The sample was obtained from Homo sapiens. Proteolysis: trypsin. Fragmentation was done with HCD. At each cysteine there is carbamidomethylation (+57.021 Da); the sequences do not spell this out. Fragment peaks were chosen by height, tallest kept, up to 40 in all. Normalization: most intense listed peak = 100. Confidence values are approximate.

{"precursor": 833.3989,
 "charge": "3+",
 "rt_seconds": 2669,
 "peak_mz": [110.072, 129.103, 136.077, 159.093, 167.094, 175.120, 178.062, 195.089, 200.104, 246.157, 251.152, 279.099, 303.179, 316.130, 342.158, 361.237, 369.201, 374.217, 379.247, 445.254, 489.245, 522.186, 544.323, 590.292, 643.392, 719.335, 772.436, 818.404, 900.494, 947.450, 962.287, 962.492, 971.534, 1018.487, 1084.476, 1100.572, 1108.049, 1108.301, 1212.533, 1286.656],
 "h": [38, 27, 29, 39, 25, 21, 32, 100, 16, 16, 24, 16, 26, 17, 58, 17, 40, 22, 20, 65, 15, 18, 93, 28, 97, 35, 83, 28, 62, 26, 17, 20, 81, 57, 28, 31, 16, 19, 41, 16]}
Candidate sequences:
* GDYDAPTHQVQWQ[+0.9840]AQEVVAQAR (confidence 0.99)
Mods: deamidation on Q13
Formula: C108H160N32O37
Error: +5.1 ppm
Explained intensity: 57%
Neutral mass: 2497.175 Da
Residues whose order the peaks leave open: G1-A5, P6-V10
Peak annotations: 643.392 is y6, 544.323 is y5, 772.436 is y7, 971.534 is y9, 445.254 is y4, 900.494 is y8, 1212.533 is b11, 159.093 is W immonium, 110.072 is H immonium, 1100.572 is y10, 136.077 is Y immonium, 1084.476 is b10, 374.217 is y3, 175.120 is y1, 522.186 is b5, 316.130 is internal WQ[+0.9840], 1286.656 is y11, 279.099 is internal DY, 246.157 is y2, 200.104 is internal AQ